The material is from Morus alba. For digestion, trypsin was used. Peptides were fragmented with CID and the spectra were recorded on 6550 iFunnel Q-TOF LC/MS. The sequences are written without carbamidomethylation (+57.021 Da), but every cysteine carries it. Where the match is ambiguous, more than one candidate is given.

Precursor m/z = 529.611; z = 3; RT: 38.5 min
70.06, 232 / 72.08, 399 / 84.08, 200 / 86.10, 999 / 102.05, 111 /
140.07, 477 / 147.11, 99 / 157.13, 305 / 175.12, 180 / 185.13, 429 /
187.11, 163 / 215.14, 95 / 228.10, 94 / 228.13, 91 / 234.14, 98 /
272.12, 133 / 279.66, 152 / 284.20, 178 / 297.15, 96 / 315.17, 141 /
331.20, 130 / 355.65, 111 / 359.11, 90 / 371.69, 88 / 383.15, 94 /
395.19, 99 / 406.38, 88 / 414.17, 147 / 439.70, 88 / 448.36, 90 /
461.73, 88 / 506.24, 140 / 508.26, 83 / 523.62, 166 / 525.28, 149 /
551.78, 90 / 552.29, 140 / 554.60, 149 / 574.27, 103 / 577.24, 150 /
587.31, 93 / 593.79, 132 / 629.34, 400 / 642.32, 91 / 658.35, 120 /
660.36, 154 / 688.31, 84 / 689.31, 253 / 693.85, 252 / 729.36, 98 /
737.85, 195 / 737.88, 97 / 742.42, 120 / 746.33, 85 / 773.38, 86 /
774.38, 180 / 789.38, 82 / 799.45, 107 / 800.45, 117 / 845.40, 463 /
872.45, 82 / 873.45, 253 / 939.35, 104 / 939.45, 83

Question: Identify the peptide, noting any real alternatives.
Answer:
- KQAVMAIGVDDQPSK | 99%

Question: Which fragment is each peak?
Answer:
86.10	imm(L/I)
845.40	y8
629.34	b6
72.08	imm(V)
689.31	y6
70.06	imm(P)
84.08	imm(K-17)
279.66	b5^2+
315.17	b6^2+
331.20	y3
742.42	b7
799.45	b8
574.27	y5
147.11	y1
234.14	y2
359.11	int DDQ

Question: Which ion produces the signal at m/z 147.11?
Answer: The ion y1 gives the peak at m/z 147.11; it corresponds to the last residue (K), charge 1+.

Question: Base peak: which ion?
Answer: Assignment for m/z 86.10: imm(L/I), i.e. the immonium ion of leucine or isoleucine.